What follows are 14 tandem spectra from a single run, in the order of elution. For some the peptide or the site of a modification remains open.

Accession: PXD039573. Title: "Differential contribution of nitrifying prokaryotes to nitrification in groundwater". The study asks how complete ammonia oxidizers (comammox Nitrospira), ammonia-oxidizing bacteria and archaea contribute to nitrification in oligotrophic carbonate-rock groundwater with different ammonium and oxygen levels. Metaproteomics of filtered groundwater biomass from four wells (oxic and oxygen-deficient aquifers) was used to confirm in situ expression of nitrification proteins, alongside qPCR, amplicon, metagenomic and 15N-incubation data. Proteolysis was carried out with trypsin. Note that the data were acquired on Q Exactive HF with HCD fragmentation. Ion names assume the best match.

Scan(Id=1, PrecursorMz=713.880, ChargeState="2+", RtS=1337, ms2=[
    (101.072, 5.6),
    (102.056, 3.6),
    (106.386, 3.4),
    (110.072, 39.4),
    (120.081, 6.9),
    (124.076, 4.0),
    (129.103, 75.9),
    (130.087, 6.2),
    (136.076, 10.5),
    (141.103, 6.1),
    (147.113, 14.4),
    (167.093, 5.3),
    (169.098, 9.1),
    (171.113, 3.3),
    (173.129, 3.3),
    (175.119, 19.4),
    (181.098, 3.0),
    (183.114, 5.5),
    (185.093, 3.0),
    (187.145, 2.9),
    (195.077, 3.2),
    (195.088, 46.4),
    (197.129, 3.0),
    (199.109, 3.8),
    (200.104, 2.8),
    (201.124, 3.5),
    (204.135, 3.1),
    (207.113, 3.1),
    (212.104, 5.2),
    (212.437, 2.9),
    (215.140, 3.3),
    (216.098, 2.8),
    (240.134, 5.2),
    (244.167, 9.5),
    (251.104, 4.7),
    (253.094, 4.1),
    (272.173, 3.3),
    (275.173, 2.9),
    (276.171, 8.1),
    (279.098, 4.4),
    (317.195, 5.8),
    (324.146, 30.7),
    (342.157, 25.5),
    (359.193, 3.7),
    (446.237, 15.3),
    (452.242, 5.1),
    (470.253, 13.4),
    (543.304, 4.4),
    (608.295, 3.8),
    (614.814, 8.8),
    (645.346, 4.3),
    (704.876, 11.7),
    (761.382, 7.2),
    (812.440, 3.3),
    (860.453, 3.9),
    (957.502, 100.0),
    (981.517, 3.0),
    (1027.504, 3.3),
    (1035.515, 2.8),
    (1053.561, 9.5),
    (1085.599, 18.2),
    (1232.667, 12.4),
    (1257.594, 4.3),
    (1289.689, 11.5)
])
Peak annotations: 175.119 y1 +R | 317.195 y3 +AA | 446.237 y4 +E | 761.382 y7 +TVD | 860.453 y8 +V | 957.502 y9 +P | 1085.599 y10 +K | 543.304 y10^2 | 1232.667 y11 +F | 1289.689 y12 +G | 645.346 y12^2 | 195.088 b2 +HG | 342.157 b3 +F | 470.253 b4 +K | 981.517 b9 | 324.146 b3-H2O | 452.242 b4-H2O | 167.093 a2 | 704.876 precursor-H2O^2 | 173.129 int VT-CO | 183.114 int VT-H2O | 197.129 int PV | 201.124 int VT | 276.171 int FK | 102.056 imm E | 110.072 imm H | 120.081 imm F
Candidate sequences:
- HGFKPVTVDEAAR (99%)
Modified residues: none | Backbone bonds with an ion: 9 of 12

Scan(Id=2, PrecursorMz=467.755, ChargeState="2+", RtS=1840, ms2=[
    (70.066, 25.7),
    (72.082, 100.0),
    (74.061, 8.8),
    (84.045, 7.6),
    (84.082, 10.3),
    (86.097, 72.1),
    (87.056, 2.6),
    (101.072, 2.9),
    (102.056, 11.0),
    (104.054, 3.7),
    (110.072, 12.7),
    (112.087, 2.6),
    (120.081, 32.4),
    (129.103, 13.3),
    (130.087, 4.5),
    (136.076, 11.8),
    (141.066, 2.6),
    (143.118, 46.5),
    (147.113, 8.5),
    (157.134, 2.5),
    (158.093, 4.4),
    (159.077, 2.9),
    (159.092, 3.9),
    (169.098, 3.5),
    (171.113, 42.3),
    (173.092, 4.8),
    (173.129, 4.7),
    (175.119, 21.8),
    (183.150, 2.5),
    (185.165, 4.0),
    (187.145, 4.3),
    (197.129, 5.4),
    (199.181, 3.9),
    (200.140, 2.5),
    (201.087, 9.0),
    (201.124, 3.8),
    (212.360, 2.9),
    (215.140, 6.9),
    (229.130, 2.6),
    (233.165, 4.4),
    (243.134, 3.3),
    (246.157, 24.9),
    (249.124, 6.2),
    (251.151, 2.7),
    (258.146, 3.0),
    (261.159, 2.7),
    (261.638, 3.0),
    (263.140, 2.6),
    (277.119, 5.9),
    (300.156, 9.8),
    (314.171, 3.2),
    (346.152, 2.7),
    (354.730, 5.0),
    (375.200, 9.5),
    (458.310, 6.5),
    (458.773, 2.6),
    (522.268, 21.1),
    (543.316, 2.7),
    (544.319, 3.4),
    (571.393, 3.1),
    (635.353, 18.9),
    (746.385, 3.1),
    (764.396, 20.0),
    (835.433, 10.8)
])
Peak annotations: 175.119 y1 +R | 246.157 y2 +A | 375.200 y3 +E | 522.268 y4 +F | 261.638 y4^2 | 635.353 y5 +I | 764.396 y6 +E | 835.433 y7 +A | 171.113 b2 +VA | 300.156 b3 +E | 158.093 y1-NH3 | 229.130 y2-NH3 | 746.385 y6-H2O | 143.118 a2 | 173.092 int AE-CO | 201.087 int AE | 215.140 int EI-CO | 233.165 int IF-CO | 243.134 int EI | 249.124 int FE-CO | 261.159 int IF | 277.119 int FE | 314.171 int AEI | 72.082 imm V | 84.045 imm E-H2O | 86.097 imm L/I | 102.056 imm E | 112.087 imm R-NH3 | 120.081 imm F
Candidate sequences:
- VAEIFEAR (70%)
- VAELFEAR (25%)
The I/L forms fit the peaks equally well.

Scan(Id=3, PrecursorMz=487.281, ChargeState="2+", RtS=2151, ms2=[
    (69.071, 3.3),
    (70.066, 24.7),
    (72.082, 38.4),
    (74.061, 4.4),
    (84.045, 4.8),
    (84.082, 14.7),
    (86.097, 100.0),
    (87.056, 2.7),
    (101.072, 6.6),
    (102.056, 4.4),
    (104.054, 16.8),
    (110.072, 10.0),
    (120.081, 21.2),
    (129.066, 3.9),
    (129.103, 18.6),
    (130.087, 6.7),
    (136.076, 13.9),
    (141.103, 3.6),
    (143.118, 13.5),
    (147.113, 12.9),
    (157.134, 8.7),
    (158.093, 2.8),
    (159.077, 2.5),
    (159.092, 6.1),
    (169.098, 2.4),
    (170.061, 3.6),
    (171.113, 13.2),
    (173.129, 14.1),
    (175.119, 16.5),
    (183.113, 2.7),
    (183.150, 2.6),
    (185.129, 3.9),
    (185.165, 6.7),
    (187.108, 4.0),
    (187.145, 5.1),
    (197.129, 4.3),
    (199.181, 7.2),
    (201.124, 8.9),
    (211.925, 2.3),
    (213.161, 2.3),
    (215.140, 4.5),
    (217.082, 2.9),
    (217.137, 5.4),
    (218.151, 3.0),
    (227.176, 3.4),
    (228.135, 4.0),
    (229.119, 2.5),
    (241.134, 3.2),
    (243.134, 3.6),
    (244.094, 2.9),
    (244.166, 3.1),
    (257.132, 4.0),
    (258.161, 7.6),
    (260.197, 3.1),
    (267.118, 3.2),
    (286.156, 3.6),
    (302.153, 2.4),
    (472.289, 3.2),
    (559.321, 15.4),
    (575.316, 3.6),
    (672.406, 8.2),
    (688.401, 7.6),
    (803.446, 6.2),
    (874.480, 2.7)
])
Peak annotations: 175.119 y1 +R | 472.289 y4 +SPL | 559.321 y5 +S | 672.406 y6 +L | 803.446 y7 +M | 874.480 y8 +A | 171.113 b2 +VA | 302.153 b3 +M | 158.093 y1-NH3 | 228.135 y4-NH3^2 | 143.118 a2 | 173.129 int LS-CO | 183.113 int LS-H2O | 201.124 int LS | 70.066 imm P | 72.082 imm V | 86.097 imm L/I | 104.054 imm M
Candidate sequences:
- VAMLSSPLR (90%)
Modified residues: none | Backbone bonds with an ion: 6 of 8

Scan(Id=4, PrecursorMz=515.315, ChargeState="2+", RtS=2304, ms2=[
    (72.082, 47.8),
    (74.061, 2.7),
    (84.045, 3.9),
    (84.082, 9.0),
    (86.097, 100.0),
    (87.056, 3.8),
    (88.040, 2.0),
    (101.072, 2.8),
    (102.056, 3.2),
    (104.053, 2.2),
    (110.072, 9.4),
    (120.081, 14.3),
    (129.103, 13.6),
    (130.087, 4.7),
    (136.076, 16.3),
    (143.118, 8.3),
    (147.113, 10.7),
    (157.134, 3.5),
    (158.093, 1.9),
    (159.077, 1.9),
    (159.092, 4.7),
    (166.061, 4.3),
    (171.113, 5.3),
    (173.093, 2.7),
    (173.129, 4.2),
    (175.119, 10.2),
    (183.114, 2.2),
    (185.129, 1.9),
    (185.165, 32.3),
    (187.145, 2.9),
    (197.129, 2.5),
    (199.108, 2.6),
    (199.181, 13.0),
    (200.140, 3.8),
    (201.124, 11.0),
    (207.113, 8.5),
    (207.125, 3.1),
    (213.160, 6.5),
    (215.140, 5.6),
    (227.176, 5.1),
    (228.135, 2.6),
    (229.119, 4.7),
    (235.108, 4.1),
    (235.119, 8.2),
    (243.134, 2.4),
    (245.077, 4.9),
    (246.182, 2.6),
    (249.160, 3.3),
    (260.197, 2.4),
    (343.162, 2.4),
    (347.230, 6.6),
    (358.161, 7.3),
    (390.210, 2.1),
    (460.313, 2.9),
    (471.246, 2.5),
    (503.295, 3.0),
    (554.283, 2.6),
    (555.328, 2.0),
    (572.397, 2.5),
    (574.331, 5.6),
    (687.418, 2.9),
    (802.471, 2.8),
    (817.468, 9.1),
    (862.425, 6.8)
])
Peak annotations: 147.113 y1 +K | 246.182 y2 +V | 347.230 y3 +T | 460.313 y4 +I | 817.468 y7 +DEI | 213.160 b2 +VI | 129.103 y1-H2O | 130.087 y1-NH3 | 185.165 a2 | 173.129 int TV-CO | 183.114 int TV-H2O | 187.145 int IT-CO | 197.129 int IT-H2O | 199.181 int II-CO | 201.124 int TV | 215.140 int IT | 227.176 int II | 229.119 int ID | 243.134 int EI | 245.077 int DE | 358.161 int IDE | 471.246 int IDEI | 72.082 imm V | 74.061 imm T | 84.045 imm E-H2O | 84.082 imm K-NH3 | 86.097 imm L/I | 88.040 imm D | 102.056 imm E
Candidate sequences:
- VIDEIITVK (65%)

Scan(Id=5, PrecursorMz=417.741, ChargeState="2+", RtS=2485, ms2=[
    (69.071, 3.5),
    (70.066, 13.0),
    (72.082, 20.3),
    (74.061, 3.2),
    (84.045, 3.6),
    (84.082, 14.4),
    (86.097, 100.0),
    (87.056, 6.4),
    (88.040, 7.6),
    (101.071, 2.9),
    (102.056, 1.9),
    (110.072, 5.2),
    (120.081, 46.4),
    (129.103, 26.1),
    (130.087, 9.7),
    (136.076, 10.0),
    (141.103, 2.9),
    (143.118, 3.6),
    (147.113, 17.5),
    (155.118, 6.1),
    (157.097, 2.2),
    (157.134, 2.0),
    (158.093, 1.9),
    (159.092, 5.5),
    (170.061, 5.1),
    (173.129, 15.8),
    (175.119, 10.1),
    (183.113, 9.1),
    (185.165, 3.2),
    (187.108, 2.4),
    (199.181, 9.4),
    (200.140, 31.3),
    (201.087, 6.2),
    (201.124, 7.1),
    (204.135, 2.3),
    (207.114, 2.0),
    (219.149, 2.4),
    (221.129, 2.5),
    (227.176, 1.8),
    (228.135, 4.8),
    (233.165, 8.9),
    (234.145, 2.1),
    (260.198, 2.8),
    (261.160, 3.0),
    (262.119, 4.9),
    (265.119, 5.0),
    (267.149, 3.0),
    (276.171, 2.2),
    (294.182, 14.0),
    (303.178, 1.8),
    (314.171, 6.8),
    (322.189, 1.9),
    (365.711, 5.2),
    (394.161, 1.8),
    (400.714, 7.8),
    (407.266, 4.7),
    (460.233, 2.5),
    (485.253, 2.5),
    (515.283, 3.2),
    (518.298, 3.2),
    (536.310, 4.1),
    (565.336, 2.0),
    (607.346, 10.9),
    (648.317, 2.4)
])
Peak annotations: no assignments
Candidate sequences: no confident match

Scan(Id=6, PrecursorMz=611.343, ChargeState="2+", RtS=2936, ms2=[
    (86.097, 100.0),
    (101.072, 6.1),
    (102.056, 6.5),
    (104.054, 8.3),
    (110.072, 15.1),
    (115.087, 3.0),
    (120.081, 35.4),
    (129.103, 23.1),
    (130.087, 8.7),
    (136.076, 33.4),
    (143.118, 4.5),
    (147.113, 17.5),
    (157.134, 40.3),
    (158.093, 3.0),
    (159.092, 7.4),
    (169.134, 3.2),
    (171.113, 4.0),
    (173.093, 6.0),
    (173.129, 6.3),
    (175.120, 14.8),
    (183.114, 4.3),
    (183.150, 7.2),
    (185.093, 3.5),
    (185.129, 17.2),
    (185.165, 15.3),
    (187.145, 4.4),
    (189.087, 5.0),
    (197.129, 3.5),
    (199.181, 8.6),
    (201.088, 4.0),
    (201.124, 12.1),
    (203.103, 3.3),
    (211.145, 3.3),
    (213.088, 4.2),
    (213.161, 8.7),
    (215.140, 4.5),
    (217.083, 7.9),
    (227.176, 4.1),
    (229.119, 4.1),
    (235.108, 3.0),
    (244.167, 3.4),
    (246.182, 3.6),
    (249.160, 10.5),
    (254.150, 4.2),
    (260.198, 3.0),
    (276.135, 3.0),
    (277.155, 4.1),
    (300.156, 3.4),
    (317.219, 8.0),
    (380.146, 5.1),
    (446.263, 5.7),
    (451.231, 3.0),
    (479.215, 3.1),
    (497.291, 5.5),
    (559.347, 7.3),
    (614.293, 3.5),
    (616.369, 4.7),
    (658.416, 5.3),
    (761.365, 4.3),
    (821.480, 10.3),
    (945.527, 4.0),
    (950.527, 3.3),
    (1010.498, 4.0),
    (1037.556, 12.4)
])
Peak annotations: 147.113 y1 +K | 260.198 y2 +I | 317.219 y3 +G | 446.263 y4 +E | 559.347 y5 +I | 658.416 y6 +V | 821.480 y7 +Y | 950.527 y8 +E | 1037.556 y9 +S | 185.129 b2 +AL | 129.103 y1-H2O | 130.087 y1-NH3 | 254.150 b3-H2O | 157.134 a2 | 244.167 a3 | 143.118 int GI-CO | 171.113 int GI | 173.129 int LS-CO | 183.114 int LS-H2O | 185.165 int VI-CO | 189.087 int SE-CO | 201.124 int LS | 213.161 int VI | 217.083 int SE | 300.156 int IEG | 380.146 int SEY | 479.215 int SEYV | 86.097 imm L/I | 102.056 imm E | 136.076 imm Y
Candidate sequences:
- ALSEYVIEGIK (99%)
Modified residues: none | Backbone bonds with an ion: 9 of 10

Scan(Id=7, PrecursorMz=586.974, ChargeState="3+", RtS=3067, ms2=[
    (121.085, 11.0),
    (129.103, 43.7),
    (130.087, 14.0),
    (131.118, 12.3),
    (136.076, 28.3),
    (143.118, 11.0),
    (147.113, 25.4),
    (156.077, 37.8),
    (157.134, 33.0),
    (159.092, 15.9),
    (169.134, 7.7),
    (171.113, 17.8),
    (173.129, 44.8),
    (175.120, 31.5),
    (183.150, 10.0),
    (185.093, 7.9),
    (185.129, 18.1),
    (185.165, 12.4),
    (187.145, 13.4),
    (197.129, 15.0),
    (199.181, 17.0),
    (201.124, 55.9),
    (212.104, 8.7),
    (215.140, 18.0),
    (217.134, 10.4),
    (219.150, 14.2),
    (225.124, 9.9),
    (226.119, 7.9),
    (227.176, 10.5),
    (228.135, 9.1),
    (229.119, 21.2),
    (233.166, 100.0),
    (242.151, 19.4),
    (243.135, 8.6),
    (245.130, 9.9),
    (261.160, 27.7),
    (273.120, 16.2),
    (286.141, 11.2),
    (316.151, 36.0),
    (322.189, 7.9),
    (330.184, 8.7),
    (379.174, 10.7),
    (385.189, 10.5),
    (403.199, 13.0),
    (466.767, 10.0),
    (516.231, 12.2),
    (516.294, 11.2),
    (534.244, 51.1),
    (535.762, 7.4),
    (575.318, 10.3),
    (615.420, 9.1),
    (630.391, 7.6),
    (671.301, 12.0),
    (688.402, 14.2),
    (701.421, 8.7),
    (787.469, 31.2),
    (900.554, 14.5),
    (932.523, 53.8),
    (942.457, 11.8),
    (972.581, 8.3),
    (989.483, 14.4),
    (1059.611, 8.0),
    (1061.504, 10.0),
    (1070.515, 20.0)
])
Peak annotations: 156.077 y1 +H | 534.244 y5 | 671.301 y6 +H | 942.457 y9 +SAL | 1070.515 y11 +GA | 535.762 y11^2 | 261.160 b2 +FI | 516.231 y5-H2O | 330.184 b3-H2O | 233.166 a2 | 242.151 int LGA | 286.141 int DLG | 316.151 int SLD | 322.189 int ALH | 379.174 int HPSG
Candidate sequences:
- FISLDLGASALHPSGHH (90%)
Modified residues: none | Backbone bonds with an ion: 6 of 16

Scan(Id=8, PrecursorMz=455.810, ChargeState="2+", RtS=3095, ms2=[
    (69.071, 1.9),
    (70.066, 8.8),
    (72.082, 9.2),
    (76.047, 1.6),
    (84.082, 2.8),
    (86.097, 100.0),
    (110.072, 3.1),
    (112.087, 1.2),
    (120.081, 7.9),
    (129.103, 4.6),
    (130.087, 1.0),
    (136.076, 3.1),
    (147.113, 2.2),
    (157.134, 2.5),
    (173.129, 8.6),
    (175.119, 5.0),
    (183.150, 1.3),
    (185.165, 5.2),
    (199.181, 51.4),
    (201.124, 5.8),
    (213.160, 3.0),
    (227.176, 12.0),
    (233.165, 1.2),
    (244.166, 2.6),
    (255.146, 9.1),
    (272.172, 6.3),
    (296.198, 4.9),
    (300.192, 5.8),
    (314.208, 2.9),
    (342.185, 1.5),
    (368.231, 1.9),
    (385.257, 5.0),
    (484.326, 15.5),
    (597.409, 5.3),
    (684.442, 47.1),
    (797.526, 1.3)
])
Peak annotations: 175.119 y1 +R | 272.172 y2 +P | 385.257 y3 +L | 484.326 y4 +V | 597.409 y5 +I | 684.442 y6 +S | 797.526 y7 +I | 227.176 b2 +LI | 314.208 b3 +S | 255.146 y2-NH3 | 368.231 y3-NH3 | 296.198 b3-H2O | 199.181 a2 | 173.129 int IS-CO | 185.165 int IV-CO | 201.124 int IS | 213.160 int IV | 300.192 int SIV | 70.066 imm P | 72.082 imm V | 86.097 imm L/I | 112.087 imm R-NH3
Candidate sequences:
- LISIVLPR (99%)
Modified residues: none | Backbone bonds with an ion: 7 of 7

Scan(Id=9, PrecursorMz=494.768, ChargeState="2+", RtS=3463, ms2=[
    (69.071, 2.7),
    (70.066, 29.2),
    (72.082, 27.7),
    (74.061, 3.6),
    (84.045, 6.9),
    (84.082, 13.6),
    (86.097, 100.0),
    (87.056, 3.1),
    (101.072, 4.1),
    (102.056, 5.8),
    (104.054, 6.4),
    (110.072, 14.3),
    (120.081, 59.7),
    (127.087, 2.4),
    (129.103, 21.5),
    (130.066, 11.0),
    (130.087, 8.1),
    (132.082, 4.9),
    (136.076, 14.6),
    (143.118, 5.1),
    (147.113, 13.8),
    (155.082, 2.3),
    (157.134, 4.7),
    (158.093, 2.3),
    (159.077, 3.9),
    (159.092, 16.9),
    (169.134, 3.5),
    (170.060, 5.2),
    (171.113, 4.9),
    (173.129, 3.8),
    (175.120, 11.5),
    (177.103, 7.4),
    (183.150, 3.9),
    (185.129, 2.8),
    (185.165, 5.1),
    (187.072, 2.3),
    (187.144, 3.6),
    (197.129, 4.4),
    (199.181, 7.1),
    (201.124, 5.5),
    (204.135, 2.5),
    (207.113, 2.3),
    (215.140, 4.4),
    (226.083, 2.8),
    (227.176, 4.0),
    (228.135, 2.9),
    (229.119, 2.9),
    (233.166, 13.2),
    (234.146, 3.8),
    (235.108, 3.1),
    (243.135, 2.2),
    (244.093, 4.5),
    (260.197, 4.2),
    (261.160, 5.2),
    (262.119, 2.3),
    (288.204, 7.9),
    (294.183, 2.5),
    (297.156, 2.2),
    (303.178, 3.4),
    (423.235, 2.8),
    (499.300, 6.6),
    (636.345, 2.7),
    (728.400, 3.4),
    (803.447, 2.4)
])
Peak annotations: no assignments
Candidate sequences: unidentified

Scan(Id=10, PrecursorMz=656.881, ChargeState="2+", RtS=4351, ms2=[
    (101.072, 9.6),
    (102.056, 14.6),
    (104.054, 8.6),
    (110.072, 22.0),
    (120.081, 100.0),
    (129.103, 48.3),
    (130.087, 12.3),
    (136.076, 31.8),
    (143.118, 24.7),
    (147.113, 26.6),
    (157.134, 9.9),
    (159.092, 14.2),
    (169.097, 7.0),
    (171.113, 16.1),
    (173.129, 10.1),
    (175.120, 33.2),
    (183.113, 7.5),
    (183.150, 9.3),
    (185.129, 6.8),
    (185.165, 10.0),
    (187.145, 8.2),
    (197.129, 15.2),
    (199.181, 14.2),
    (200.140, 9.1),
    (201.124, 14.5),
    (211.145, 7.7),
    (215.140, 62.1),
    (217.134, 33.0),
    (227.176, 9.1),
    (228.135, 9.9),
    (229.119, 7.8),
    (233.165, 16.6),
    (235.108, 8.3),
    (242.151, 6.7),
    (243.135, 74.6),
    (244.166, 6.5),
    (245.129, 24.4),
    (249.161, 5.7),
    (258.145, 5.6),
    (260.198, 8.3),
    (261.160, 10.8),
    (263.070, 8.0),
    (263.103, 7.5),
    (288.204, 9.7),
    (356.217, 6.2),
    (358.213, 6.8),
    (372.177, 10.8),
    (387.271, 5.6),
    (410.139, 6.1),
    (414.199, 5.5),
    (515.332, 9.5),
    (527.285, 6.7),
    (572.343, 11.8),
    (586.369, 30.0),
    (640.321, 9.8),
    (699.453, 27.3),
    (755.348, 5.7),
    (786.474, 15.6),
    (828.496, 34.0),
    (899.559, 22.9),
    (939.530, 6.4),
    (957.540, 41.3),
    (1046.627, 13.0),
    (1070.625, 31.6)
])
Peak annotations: 175.120 y1 +R | 288.204 y2 +L | 387.271 y3 +V | 515.332 y4 +Q | 586.369 y5 +A | 699.453 y6 +L | 828.496 y7 +E | 957.540 y8 +E | 1070.625 y9 +I | 243.135 b2 +LE | 356.217 b3 +I | 939.530 y8-H2O | 215.140 a2 | 372.177 int EIE | 101.072 imm Q | 102.056 imm E
Candidate sequences:
- LEIEELAQVLR (99%)
Modified residues: none | Backbone bonds with an ion: 9 of 10

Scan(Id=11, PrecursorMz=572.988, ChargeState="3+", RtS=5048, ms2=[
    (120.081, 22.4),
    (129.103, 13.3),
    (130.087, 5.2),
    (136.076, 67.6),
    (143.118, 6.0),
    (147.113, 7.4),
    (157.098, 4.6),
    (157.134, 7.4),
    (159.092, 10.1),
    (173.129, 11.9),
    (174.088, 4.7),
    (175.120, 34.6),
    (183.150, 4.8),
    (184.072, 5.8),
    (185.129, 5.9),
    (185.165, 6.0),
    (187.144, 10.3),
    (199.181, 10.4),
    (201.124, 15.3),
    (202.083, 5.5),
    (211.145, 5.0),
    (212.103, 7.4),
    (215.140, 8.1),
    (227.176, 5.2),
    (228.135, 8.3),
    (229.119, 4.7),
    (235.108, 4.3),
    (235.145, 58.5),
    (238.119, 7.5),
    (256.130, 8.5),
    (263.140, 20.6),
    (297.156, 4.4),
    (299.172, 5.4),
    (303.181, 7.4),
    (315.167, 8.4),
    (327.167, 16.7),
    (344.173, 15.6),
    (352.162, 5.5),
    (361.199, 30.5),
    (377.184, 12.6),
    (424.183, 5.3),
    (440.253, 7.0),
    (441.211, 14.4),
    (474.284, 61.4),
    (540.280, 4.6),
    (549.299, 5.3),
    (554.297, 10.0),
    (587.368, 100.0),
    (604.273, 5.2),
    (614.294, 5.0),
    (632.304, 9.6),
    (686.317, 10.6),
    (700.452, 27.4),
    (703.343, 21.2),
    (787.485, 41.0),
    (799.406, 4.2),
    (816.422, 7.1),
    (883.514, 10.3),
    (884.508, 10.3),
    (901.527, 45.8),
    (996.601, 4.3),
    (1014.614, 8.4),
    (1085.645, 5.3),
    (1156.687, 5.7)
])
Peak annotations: 175.120 y1 +R | 361.199 y2 +W | 474.284 y3 +I | 587.368 y4 +L | 700.452 y5 +L | 787.485 y6 +S | 901.527 y7 +N | 1014.614 y8 +I | 1085.645 y9 +A | 1156.687 y10 +A | 263.140 b2 +YV | 377.184 b3 +N | 632.304 b6 +PSA | 703.343 b7 +A | 816.422 b8 +I | 344.173 y2-NH3 | 883.514 y7-H2O | 884.508 y7-NH3 | 996.601 y8-H2O | 614.294 b6-H2O | 686.317 b7-NH3 | 799.406 b8-NH3 | 235.145 a2 | 157.134 int AI-CO | 173.129 int SL-CO | 174.088 int NS-CO | 184.072 int NS-H2O | 185.129 int AI | 199.181 int LL-CO | 201.124 int SL | 202.083 int NS | 212.103 int NP | 227.176 int LL | 228.135 int IN | 238.119 int PSA-H2O | 256.130 int PSA | 297.156 int INS-H2O | 299.172 int AIN | 315.167 int INS | 327.167 int PSAA | 440.253 int PSAAI | 554.297 int PSAAIN | 136.076 imm Y | 159.092 imm W
Candidate sequences:
- YVNPSAAINSLLIWR (99%)
Modified residues: none | Backbone bonds with an ion: 12 of 14

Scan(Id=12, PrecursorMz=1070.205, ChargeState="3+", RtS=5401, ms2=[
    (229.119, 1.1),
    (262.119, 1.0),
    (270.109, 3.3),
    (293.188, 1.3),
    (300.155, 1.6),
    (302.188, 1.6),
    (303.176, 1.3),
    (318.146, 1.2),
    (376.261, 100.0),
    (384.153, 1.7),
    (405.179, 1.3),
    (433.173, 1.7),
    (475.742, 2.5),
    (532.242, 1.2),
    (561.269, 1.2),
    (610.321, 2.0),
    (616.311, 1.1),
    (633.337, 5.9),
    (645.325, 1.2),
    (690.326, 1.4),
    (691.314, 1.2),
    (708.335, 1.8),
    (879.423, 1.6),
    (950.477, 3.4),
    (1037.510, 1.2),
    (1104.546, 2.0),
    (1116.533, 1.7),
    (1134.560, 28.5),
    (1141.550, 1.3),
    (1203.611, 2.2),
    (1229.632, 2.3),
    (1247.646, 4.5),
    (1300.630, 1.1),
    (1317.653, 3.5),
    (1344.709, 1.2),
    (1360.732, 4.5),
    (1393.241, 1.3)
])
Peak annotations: 633.337 y5 | 950.477 y8 +PGY | 475.742 y8^2 | 1037.510 y9 +S | 1134.560 y10 +P | 1247.646 y11 +I | 1360.732 y12 +I | 300.155 b3 +EAV | 561.269 b5 +FN | 708.335 b6 +F | 1104.546 b10 | 1203.611 b11 +V | 1317.653 b12 +N | 616.311 y5-NH3 | 1229.632 y11-H2O | 690.326 b6-H2O | 691.314 b6-NH3 | 1300.630 b12-NH3 | 270.109 int PGD | 318.146 int PGY | 384.153 int NPGD | 405.179 int SPGY | 433.173 int PGDY | 532.242 int PGDYV | 610.321 int PEGIVN | 645.325 int PGDYVI
Candidate sequences:
- EAVFNFPEGIVNPGDYVIIPSPGYPPYTR (90%)
Modified residues: none | Backbone bonds with an ion: 12 of 28

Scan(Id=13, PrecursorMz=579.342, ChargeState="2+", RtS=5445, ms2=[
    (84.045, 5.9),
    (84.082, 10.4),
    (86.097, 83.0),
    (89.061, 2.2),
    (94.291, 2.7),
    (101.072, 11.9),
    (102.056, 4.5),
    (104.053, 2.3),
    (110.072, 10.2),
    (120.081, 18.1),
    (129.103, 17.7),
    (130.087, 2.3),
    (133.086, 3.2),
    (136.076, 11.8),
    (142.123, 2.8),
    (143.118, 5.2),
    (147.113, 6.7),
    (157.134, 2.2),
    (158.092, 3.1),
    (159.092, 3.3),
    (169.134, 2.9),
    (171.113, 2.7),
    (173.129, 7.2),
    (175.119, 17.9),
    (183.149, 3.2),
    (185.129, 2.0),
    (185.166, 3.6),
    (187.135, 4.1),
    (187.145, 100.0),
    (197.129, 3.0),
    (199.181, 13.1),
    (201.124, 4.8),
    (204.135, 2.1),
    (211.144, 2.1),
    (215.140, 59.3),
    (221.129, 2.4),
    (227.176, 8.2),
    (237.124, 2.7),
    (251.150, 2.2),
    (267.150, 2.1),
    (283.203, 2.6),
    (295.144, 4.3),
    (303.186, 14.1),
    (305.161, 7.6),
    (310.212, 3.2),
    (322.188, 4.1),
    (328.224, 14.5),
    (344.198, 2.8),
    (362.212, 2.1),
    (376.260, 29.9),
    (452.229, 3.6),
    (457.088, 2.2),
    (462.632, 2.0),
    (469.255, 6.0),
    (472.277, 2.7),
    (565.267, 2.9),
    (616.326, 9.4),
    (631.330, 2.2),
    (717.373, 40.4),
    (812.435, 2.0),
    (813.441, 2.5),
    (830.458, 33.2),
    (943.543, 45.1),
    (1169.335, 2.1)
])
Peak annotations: 175.119 y1 +R | 322.188 y2 +F | 469.255 y3 +F | 616.326 y4 +F | 717.373 y5 +T | 830.458 y6 +L | 943.543 y7 +L | 472.277 y7^2 | 215.140 b2 +TL | 328.224 b3 +L | 158.092 y1-NH3 | 305.161 y2-NH3 | 452.229 y3-NH3 | 197.129 b2-H2O | 310.212 b3-H2O | 187.145 a2 | 199.181 int LL-CO | 227.176 int LL | 267.150 int FF-CO | 295.144 int FF | 86.097 imm L/I | 120.081 imm F
Candidate sequences:
- TLLLTFFFR (99%)
Modified residues: none | Backbone bonds with an ion: 7 of 8

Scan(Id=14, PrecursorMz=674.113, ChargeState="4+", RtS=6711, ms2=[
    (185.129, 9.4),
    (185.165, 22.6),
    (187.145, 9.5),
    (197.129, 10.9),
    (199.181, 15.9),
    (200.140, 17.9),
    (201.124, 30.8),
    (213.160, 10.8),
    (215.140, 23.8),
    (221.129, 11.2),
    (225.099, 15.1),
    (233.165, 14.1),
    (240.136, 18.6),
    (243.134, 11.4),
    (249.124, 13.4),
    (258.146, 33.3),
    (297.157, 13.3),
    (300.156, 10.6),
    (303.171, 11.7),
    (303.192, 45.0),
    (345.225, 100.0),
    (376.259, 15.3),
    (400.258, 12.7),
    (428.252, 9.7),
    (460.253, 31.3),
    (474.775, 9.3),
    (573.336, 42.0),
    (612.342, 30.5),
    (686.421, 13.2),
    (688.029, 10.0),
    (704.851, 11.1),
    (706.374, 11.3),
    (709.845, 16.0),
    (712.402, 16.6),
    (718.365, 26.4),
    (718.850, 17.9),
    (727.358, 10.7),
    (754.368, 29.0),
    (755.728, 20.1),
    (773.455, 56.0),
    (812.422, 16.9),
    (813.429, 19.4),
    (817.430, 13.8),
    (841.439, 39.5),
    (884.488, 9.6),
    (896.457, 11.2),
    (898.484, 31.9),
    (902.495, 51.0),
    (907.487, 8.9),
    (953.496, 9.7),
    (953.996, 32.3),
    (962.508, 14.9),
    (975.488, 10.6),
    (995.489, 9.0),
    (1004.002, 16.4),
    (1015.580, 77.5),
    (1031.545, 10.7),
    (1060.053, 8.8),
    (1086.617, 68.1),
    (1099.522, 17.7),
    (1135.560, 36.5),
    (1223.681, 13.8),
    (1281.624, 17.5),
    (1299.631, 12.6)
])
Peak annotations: no assignments
Candidate sequences: unassigned